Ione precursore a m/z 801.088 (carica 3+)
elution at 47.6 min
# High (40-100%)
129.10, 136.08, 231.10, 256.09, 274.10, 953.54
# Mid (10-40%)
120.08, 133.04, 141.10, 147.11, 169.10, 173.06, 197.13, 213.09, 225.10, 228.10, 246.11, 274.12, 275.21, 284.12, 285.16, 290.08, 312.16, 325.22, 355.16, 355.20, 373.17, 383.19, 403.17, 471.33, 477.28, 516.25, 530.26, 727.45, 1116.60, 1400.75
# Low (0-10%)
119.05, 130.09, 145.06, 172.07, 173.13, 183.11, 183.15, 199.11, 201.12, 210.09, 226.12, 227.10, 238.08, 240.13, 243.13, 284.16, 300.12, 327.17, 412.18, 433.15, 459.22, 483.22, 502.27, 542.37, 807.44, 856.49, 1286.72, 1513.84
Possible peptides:
* DGTVLC(cam)ELINGLYPEGQAPVKK - near certain
Intensity explained: 69%
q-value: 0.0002
Source protein: Transgelin (TAGLN2, F6QXN5)
Position in protein: 78-99
Precursor neutral mass: 2400.242 Da
Residues whose order the peaks leave open: D1-G2, L5-L8, G11-L12, G16-Q17, P19-V20
Labelled peaks: 147.11 (y1) | 275.21 (y2) | 471.33 (y4) | 542.37 (y5) | 727.45 (y7) | 856.49 (y8) | 953.54 (y9) | 477.28 (y9(2+)) | 1116.60 (y10) | 1286.72 (y12) | 1400.75 (y13) | 1513.84 (y14) | 173.06 (b2) | 274.10 (b3) | 373.17 (b4) | 129.10 (y1-H2O) | 130.09 (y1-NH3) | 256.09 (b3-H2O) | 355.16 (b4-H2O) | 145.06 (a2) | 246.11 (a3) | 141.10 (int(AP-CO)) | 169.10 (int(AP)) | 172.07 (int(NG)) | 173.13 (int(TV-CO)) | 183.11 (int(TV-H2O)) | 197.13 (int(PV)) | 199.11 (int(PE-CO)) | 201.12 (int(TV)) | 227.10 (int(PE)) | 243.13 (int(EL)) | 274.12 (int(LC(cam))) | 284.12 (int(PEG)) | 285.16 (int(ING)) | 290.08 (int(C(cam)E)) | 325.22 (int(PVK)) | 403.17 (int(LC(cam)E)) | 412.18 (int(PEGQ)) | 483.22 (int(PEGQA)) | 516.25 (int(LC(cam)EL)) | 133.04 (imm. C(cam)) | 136.08 (imm. Y)

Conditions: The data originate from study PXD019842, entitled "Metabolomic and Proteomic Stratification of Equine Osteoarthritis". Biological source: Equus caballus. Sample details: material: synovial fluid; extract: native (no depletion). Protein cleavage by trypsin. The mass spectrometer was Q Exactive.